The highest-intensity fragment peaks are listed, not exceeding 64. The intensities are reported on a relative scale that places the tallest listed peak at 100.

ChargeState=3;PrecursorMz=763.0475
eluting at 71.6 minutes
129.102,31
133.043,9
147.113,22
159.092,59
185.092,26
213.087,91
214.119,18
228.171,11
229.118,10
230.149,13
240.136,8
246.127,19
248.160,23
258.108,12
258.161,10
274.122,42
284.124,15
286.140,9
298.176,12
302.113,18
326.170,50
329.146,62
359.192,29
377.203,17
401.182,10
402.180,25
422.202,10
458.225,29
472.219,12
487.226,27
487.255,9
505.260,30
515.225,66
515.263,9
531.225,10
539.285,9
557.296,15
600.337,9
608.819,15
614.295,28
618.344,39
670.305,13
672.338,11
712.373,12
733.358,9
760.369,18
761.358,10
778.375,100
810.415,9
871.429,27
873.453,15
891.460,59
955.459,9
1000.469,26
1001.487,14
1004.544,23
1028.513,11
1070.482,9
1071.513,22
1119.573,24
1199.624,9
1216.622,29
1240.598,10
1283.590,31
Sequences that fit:
* (carb)-GLDWVKEEAPDILC(cam)LQETK: high, 99%
Monoisotopic mass: 2286.1202 Da | Precursor mass error: +0.2 ppm | Matched intensity: 85% | Bonds covered: 16 of 18 | Source protein: DNA repair nuclease/redox regulator APEX1 (APEX1, P27695) | Protein positions: 80-98 | Taxon: Homo sapiens | Residues whose order the peaks leave open: G1-L2, K6-E7
Fragment assignments: y1-H2O at 129.102 | immonium C(cam) at 133.043 | y1 at 147.113 | immonium W at 159.092 | internal-PD-CO at 185.092 | internal-PD at 213.087 | b2 at 214.119 | internal-VK at 228.171 | internal-LD at 229.118 | y2-H2O at 230.149 | internal-LC(cam)-CO at 246.127 | y2 at 248.160 | internal-QE at 258.108 | internal-LC(cam) at 274.122 | internal-APD at 284.124 | internal-DW at 302.113 | internal-PDI at 326.170 | b3 at 329.146 | y3-H2O at 359.192 | y3 at 377.203 | internal-DWV at 401.182 | internal-C(cam)LQ at 402.180 | internal-KEEA at 458.225 | y4-H2O at 487.255 | y4 at 505.260 | b4 at 515.225 | internal-LC(cam)LQ at 515.263 | internal-C(cam)LQE at 531.225 | y5-H2O at 600.337 | y10^2+ at 608.819 | b5 at 614.295 | y5 at 618.344 | internal-PDILC(cam)L at 712.373 | y6-H2O at 760.369 | y6 at 778.375 | b7 at 871.429 | y7-H2O at 873.453 | y7 at 891.460 | b8 at 1000.469 | y8 at 1004.544 | y17-H2O^2+ at 1028.513 | b9 at 1071.513 | y9 at 1119.573 | y10 at 1216.622 | b11 at 1283.590

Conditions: The material is from Homo sapiens. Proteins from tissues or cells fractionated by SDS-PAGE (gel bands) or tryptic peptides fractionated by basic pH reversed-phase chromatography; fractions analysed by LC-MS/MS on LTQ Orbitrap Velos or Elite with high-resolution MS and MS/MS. Experimental condition: clinical group: histologically normal; time: fetal; material: ovary; extract: basic reversed-phase peptide fractionation; method: basic reversed-phase fractionation, LTQ Orbitrap Elite; fraction: 23. Digestion protease: trypsin. Fragmentation type: HCD.